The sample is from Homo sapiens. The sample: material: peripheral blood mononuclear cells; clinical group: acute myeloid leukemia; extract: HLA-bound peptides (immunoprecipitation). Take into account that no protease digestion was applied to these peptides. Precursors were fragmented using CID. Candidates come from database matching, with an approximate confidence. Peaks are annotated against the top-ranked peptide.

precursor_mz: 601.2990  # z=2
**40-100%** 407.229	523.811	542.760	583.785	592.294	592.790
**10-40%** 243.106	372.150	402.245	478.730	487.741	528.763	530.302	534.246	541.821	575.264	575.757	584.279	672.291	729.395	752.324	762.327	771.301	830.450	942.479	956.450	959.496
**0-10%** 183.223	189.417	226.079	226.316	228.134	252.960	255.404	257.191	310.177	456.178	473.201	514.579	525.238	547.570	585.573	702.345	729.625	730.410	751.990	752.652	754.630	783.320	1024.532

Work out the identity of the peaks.
mz,ion
226.079,b2-NH3
228.134,y2-H2O
243.106,b2
372.150,b3
402.245,y3
456.178,b4-NH3
473.201,b4
478.730,b8 2+
530.302,y4
534.246,b9-NH3 2+
542.760,b9 2+
592.294,p-H2O 2+
592.790,p-NH3 2+
672.291,b6
729.395,y6
783.320,b7-NH3
830.450,y7
956.450,b8
959.496,y8

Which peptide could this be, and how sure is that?
NQETQAQRQV
Conf.: 99%
Other possibilities: nothing close

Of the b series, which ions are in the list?
b2, b3, b4, b6, b8 and b9.